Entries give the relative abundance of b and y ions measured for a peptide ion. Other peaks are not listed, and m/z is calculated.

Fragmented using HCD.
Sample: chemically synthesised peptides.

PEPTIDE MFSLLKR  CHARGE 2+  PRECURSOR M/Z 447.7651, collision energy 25
175.119 Th / 70 "y1"
279.116 Th / 200 "b2"
303.214 Th / 50 "y2"
308.711 Th / 150 "y5^2"
366.148 Th / 60 "b3"
382.245 Th / 230 "y6^2"
416.298 Th / 120 "y3"
529.382 Th / 110 "y4"
616.414 Th / 999 "y5"
763.482 Th / 380 "y6"

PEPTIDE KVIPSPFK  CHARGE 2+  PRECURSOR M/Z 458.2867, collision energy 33
147.113 Th / 172 "y1"
228.171 Th / 86 "b2"
294.181 Th / 97 "y2"
341.255 Th / 140 "b3"
391.234 Th / 719 "y3"
478.266 Th / 236 "y4"
525.340 Th / 107 "b5"
575.319 Th / 999 "y5"
688.403 Th / 676 "y6"
769.461 Th / 32 "b7"
787.471 Th / 258 "y7"

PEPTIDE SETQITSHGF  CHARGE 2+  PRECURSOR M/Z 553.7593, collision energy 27
166.086 Th / 230 "y1"
217.082 Th / 809 "b2"
223.108 Th / 60 "y2"
318.130 Th / 190 "b3"
360.167 Th / 210 "y3"
395.198 Th / 50 "y7^2"
445.722 Th / 430 "y8^2"
446.188 Th / 130 "b4"
447.199 Th / 260 "y4"
510.243 Th / 10 "y9^2"
548.246 Th / 999 "y5"
559.272 Th / 100 "b5"
660.320 Th / 20 "b6"
661.330 Th / 969 "y6"
789.389 Th / 320 "y7"
884.411 Th / 20 "b8"
890.437 Th / 779 "y8"

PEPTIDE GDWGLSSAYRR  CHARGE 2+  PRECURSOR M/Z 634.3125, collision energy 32
175.119 Th / 80 "y1"
359.135 Th / 20 "b3"
416.156 Th / 70 "b4"
426.738 Th / 20 "y7^2"
455.249 Th / 30 "y8^2"
529.241 Th / 20 "b5"
548.288 Th / 999 "y9^2"
652.353 Th / 10 "y5"
739.385 Th / 40 "y6"
852.469 Th / 10 "y7"
909.490 Th / 20 "y8"
1093.506 Th / 30 "b10"

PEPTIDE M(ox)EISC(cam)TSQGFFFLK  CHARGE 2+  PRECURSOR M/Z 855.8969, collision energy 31
147.113 Th / 260 "y1"
260.197 Th / 250 "y2"
277.085 Th / 999 "b2"
390.169 Th / 899 "b3"
407.265 Th / 250 "y3"
477.201 Th / 120 "b4"
554.334 Th / 340 "y4"
701.402 Th / 50 "y5"
758.424 Th / 300 "y6"
886.482 Th / 110 "y7"
973.514 Th / 290 "y8"
1074.562 Th / 280 "y9"
1234.593 Th / 240 "y10"
1321.625 Th / 639 "y11"
1434.709 Th / 170 "y12"

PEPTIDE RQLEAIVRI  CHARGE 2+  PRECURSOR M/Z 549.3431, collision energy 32
132.102 Th / 130 "y1"
285.167 Th / 80 "b2"
288.203 Th / 60 "y2"
299.669 Th / 90 "b5^2"
356.211 Th / 90 "b6^2"
387.271 Th / 100 "y3"
398.251 Th / 80 "b3"
483.796 Th / 839 "b8^2"
527.294 Th / 390 "b4"
571.393 Th / 430 "y5"
598.331 Th / 619 "b5"
700.435 Th / 270 "y6"
711.415 Th / 999 "b6"
810.483 Th / 649 "b7"
813.519 Th / 360 "y7"
941.578 Th / 769 "y8"

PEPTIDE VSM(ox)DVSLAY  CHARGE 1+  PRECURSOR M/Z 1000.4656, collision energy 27
187.108 Th / 20 "b2"
253.118 Th / 30 "y2"
334.143 Th / 100 "b3"
449.170 Th / 999 "b4"
453.234 Th / 30 "y4"
548.238 Th / 340 "b5"
552.303 Th / 20 "y5"
635.271 Th / 180 "b6"
748.355 Th / 190 "b7"
814.365 Th / 10 "y7"
819.392 Th / 250 "b8"